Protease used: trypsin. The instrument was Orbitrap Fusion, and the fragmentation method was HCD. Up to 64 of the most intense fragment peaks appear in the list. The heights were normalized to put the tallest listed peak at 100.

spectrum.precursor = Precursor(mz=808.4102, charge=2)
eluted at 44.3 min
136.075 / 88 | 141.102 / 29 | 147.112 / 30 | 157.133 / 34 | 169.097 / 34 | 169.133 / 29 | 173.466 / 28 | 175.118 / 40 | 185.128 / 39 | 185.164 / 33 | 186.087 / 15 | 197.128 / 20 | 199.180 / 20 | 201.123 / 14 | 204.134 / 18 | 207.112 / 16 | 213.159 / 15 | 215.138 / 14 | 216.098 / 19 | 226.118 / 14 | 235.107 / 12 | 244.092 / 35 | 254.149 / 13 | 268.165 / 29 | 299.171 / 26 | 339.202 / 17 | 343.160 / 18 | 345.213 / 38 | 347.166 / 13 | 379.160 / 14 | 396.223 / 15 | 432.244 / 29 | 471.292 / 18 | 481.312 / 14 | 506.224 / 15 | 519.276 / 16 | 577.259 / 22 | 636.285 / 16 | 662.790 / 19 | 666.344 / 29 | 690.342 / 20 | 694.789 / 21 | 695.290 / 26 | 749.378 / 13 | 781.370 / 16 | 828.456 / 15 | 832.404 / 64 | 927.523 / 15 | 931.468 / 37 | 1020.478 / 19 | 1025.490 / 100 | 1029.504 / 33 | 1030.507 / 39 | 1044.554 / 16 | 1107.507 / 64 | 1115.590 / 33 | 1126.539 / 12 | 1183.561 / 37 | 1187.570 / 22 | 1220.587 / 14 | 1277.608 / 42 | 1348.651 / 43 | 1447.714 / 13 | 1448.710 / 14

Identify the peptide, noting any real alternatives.
APVAGISC[Carbamidomethyl]GLITEGDR (99%)

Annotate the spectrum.
175.118: y1 +R; 347.166: y3 +GD; 577.259: y5 +TE; 690.342: y6 +I; 1020.478: y9 +C[Carbamidomethyl]GL; 1107.507: y10 +S; 1220.587: y11 +I; 1277.608: y12 +G; 1348.651: y13 +A; 1447.714: y14 +V; 169.097: b2 +AP; 268.165: b3 +V; 339.202: b4 +A; 396.223: b5 +G; 141.102: a2; 1448.710: y14+i